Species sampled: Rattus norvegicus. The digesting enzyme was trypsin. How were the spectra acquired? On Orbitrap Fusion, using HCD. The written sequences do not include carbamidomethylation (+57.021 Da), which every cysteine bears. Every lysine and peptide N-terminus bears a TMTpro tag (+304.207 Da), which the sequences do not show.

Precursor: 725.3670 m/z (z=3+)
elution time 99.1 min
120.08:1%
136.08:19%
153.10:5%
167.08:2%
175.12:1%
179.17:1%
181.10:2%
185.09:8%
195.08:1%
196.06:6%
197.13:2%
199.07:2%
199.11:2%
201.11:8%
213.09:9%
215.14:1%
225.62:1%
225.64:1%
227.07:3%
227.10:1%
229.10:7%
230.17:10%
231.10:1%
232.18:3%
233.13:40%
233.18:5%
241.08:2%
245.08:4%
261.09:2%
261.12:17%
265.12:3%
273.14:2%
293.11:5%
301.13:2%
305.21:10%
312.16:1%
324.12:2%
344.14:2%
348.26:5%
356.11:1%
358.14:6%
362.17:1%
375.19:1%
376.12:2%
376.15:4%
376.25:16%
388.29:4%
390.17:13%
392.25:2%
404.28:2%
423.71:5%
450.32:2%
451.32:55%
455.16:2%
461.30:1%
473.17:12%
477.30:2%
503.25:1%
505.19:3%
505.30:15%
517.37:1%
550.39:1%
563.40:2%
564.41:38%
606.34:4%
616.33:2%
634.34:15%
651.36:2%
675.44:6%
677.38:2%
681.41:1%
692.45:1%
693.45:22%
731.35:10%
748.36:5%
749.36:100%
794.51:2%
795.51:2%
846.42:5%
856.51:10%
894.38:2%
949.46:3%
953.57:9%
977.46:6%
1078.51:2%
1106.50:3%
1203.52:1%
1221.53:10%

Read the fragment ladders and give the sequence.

The precursor ion at m/z 725.3670 carries charge 3+, so its neutral mass is 2173.079 Da.

From a start of water plus a proton (19.018), the y ions read from the C-terminal end:
y1 451.32: +432.30 = K(+304.21)
y2 564.41: +113.09 = L/I
y3 693.45: +129.04 = E
y4 856.51: +163.06 = Y
y5 953.57: +97.06 = P
Gap from the last y ion to MH+: 1220.52 = a gap (residues unknown)

Starting from a proton (1.007), the b series reads from the N-terminus:
b1 376.25: +375.24 = A with the terminal +304.21
b2 505.30: +129.05 = E
b3 634.34: +129.04 = E
b4 749.36: +115.02 = D
b5 846.42: +97.06 = P
b6 977.46: +131.04 = M
b7 1106.50: +129.04 = E
b8 1221.53: +115.03 = D

The peptide AEEDPMEDPYELK is the match, with a theoretical mass of 2173.075 Da. The steps do not tell L from I, so the letters chosen there are not shown by the ladders.

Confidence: high
Annotation:
749.36: b4
451.32: y1
233.13: internal-PY-28
564.41: y2
693.45: y3
136.08: imm(Y)
261.12: internal-PY
376.25: b1
505.30: b2
634.34: b3
390.17: internal-PYE
473.17: internal-EDPM
731.35: b4-18
856.51: y4
305.21: whole tag
1221.53: b8
953.57: y5
213.09: internal-DP
201.11: internal-PM-28
185.09: internal-DP-28
229.10: internal-PM
675.44: y3-18
358.14: internal-PME
977.46: b6
293.11: internal-YE
846.42: b5
348.26: a1
376.15: internal-DPY
606.34: a3
245.08: internal-ED
1106.50: b7
265.12: internal-YE-28
227.07: internal-ED-18
505.19: internal-EDPY
949.46: a6
376.12: internal-MED
477.30: a2
616.33: b3-18
261.09: internal-ME
1078.51: a7
503.25: internal-PYEL
1203.52: b8-18